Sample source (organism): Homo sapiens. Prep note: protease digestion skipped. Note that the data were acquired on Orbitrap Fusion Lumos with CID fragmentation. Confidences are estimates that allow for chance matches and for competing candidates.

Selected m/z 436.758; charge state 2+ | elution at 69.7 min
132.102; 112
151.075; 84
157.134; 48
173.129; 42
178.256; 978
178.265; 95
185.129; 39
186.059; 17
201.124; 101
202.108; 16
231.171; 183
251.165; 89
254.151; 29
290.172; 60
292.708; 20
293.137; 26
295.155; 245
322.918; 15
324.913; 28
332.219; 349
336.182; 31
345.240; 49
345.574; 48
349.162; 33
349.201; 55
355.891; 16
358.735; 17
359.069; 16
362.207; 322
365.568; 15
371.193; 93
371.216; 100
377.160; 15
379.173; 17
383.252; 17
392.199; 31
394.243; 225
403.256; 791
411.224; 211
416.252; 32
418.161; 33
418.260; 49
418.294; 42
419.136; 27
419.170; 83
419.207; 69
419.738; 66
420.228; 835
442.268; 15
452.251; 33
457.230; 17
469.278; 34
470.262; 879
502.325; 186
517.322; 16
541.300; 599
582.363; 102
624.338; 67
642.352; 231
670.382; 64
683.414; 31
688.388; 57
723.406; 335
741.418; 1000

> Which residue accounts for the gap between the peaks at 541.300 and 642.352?
A difference of 101.052 is observed; it matches threonine (T), residue mass 101.048.

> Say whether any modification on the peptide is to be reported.
No modification to report.

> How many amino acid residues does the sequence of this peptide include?
9 residues.

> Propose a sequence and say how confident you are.
ALADVATVL
Probability correct: 0.99

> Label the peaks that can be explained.
b8 (741.418) | b5 (470.262) | y4 (403.256) | b6 (541.300) | y3 (332.219) | b8-H2O (723.406) | b7 (642.352) | y5 (502.325) | y2 (231.171) | y1 (132.102) | internal TV (201.124) | b4 (371.193) | b7-H2O (624.338) | y7-H2O (670.382) | y7 (688.388) | a2 (157.134) | internal TV-CO (173.129) | b2 (185.129) | b5-H2O (452.251) | a5 (442.268)

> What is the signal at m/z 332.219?
The ion y3 accounts for m/z 332.219: the last 3 residues (TVL), charge 1+.

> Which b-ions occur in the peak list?
b2, b4, b5, b6, b7 and b8.

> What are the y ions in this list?
y1, y2, y3, y4, y5 and y7.